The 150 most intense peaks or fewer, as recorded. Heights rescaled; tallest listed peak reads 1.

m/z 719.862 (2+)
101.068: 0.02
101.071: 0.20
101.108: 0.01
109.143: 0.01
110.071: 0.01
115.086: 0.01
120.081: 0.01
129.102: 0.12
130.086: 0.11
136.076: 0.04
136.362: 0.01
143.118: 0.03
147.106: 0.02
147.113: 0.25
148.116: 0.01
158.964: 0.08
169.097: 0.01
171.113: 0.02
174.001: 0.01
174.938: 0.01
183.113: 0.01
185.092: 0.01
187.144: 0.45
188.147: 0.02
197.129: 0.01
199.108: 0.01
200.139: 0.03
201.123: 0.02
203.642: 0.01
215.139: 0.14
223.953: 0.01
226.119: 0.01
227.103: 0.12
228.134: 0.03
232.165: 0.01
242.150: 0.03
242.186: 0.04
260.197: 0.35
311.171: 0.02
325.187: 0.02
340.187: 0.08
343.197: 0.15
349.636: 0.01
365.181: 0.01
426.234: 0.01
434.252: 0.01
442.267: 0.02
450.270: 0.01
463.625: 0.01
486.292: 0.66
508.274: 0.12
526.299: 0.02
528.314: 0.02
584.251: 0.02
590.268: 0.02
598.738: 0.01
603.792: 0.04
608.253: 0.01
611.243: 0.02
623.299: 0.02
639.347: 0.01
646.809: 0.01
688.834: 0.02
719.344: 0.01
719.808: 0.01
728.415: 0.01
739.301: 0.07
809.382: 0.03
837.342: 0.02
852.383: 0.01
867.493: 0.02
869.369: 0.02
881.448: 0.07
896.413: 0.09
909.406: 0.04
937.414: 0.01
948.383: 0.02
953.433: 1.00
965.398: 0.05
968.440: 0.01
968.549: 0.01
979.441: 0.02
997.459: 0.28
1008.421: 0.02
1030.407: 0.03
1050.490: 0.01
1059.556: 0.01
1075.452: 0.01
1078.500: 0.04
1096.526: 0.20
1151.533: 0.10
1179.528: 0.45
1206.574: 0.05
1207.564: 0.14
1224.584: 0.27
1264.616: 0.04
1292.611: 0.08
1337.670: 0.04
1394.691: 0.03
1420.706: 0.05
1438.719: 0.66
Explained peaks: imm. Q at 101.071, imm. K at 101.108, y1-H2O at 129.102, y1-NH3 at 130.086, y1 at 147.113, y1 M+1 at 148.116, VT-H2O internal at 183.113, a2 at 187.144, a2 M+1 at 188.147, b2-H2O at 197.129, PE-CO internal at 199.108, QV-CO internal at 200.139, VT internal at 201.123, b2 at 215.139, PE internal at 227.103, QV internal at 228.134, LQ internal at 242.150, y2-H2O at 242.186, y2 at 260.197, b3-H2O at 325.187, PEI internal at 340.187, b3 at 343.197, b4 at 442.267, y4 at 486.292, y10-H2O++ at 603.792, y5 at 623.299, y6 at 809.382, y7 at 896.413, b8 at 953.433, y8-H2O at 979.441, y8 at 997.459, b9 at 1050.490, y9 at 1096.526, a10 at 1151.533, b10 at 1179.528, y10-H2O at 1206.574, y10-NH3 at 1207.564, y10 at 1224.584, a11 at 1264.616, b11 at 1292.611, y11 at 1337.670, prec at 1438.719
Suggested sequence: TLQVTSWDPEIK with a sodium ion in place of a proton (+21.982 Da) (unlocalised), strong
Protein's organism: Candidatus Nitrosocaldus
Precursor neutral mass: 1437.709 Da

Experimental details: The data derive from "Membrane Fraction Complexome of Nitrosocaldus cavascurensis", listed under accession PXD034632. Organism of origin: Candidatus Nitrosocaldus cavascurensis. Experimental condition: material: cell membrane fraction; medium: freshwater medium with 1 mM ammonium chloride and 1 mM pyruvate; setting: bioreactor batch culture at 68 °C, pH 7.0; extract: n-dodecyl-beta-D-maltoside solubilized membrane proteins, blue-native PAGE gel bands. Digestion was done with trypsin. Instrument used: Q Exactive HF. Charge deconvolution was applied to those fragments whose charge was readable.